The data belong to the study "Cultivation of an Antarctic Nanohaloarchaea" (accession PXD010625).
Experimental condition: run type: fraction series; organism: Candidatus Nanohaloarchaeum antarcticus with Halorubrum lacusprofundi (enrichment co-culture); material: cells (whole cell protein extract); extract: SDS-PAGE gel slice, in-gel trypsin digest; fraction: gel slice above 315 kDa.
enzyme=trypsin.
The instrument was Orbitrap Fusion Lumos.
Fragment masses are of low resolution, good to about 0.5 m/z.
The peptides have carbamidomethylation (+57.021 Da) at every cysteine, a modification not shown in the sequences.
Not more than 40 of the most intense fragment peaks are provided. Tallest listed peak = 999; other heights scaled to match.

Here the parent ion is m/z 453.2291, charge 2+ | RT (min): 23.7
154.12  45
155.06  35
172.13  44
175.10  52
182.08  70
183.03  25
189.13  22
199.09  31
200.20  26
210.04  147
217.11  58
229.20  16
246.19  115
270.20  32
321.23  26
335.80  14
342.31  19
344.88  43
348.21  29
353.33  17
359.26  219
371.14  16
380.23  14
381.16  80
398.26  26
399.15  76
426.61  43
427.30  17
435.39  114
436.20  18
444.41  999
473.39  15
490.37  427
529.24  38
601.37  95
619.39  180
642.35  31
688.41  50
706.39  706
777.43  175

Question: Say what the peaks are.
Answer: 172.13 [a2] | 175.10 [y1] | 182.08 [b2-18] | 246.19 [y2] | 270.20 [b3-17] | 359.26 [y3] | 398.26 [b4-18] | 399.15 [b4-17] | 444.41 [precursor-18^2+] | 490.37 [y4] | 529.24 [b5-18] | 601.37 [y5-18] | 619.39 [y5] | 642.35 [b6-18] | 688.41 [y6-18] | 706.39 [y6] | 777.43 [y7]

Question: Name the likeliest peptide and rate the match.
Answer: QASEMLAR (high)

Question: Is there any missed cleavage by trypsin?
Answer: None were missed.

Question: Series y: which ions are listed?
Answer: y1, y2, y3, y4, y5, y6 and y7.